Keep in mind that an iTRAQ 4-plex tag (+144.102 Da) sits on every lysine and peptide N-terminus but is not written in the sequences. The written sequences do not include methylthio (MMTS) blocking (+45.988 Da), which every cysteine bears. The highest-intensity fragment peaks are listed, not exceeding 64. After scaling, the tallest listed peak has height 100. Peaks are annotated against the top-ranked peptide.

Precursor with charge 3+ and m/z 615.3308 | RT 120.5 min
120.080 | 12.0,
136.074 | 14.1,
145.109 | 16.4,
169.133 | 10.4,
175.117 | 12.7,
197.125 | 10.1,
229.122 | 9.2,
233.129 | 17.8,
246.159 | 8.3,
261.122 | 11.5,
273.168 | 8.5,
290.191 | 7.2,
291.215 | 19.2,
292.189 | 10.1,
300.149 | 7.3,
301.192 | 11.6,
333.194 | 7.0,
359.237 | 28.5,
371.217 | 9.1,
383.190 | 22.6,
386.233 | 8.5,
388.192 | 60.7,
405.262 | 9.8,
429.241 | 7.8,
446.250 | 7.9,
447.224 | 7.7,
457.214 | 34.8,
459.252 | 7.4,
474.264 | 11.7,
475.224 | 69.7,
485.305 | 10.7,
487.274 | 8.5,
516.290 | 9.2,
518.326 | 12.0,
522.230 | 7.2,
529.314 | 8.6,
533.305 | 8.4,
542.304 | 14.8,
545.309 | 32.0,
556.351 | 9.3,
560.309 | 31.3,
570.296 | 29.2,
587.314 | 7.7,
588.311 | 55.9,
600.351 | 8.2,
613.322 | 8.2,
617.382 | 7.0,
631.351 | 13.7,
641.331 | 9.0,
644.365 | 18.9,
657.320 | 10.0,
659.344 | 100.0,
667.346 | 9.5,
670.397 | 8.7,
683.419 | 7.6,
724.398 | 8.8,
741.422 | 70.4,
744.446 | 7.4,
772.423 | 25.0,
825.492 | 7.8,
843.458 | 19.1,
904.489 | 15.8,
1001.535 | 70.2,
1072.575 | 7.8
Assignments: immonium Y = 136.07 | whole tag = 145.11 | internal-PV-CO = 169.13 | y1+ = 175.12 | internal-PV = 197.13 | y4-NH3++ = 229.12 | internal-PY-CO = 233.13 | y2+ = 246.16 | internal-PY = 261.12 | b2+ = 273.17 | y3+ = 359.24 | y7++ = 371.22 | internal-PVAD = 383.19 | b3+ = 388.19 | b4-H2O+ = 457.21 | y4+ = 474.26 | b4+ = 475.22 | y5+ = 545.31 | a5+ = 560.31 | b5-H2O+ = 570.30 | b5+ = 588.31 | a6+ = 631.35 | b6-H2O+ = 641.33 | y6+ = 644.37 | b6+ = 659.34 | y7-NH3+ = 724.40 | y7+ = 741.42 | b7+ = 772.42 | b8+ = 843.46 | y8+ = 904.49 | y9+ = 1001.54 | y10+ = 1072.58
Putative IDs: {"AGDSIALAPYPVADLAR": 0.99}
Modifications: only the fixed ones; Chemical formula: C80[13C]3H134N21[15N]O25; Mass error: -13.9 ppm; Cleavages seen: 15 of 16; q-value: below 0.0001; Protein match: Valine--tRNA ligase (valS, A0A2W1KKC5); Protein positions: 759-775; Taxon: Acidithiobacillus ferrooxidans

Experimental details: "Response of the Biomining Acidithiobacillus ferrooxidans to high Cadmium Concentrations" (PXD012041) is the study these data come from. The analysed material came from Acidithiobacillus ferrooxidans ATCC 53993. Recorded for this sample: strain: ATCC 53993; material: cells; itraq mix: control (114), adapted to 100 mM CdSO4 (115), 60 min shock in 75 mM CdSO4 (116). The protease used was trypsin. Spectra were acquired on TripleTOF 5600.